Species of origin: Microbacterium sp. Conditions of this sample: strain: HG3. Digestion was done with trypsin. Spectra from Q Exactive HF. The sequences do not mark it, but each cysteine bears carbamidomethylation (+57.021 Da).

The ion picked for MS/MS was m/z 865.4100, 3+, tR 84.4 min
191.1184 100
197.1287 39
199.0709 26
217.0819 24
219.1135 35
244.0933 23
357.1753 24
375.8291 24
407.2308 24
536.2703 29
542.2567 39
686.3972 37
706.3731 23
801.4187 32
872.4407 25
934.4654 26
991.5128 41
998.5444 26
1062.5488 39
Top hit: AASPTNPYSEAGVDTAAGDLAVELM(+15.99)K (60%)
Measured neutral mass: 2593.208 Da
Labelled peaks:
191.1184 100 ?
197.1287 39 ?
199.0709 26 ?
217.0819 24 ?
219.1135 35 ?
244.0933 23 internal AGD
357.1753 24 internal ASPT
375.8291 24 ?
407.2308 24 y3
536.2703 29 y4
542.2567 39 b6
686.3972 37 ?
706.3731 23 y6
801.4187 32 ?
872.4407 25 ?
934.4654 26 ?
991.5128 41 y9
998.5444 26 y10-CH4SO
1062.5488 39 y10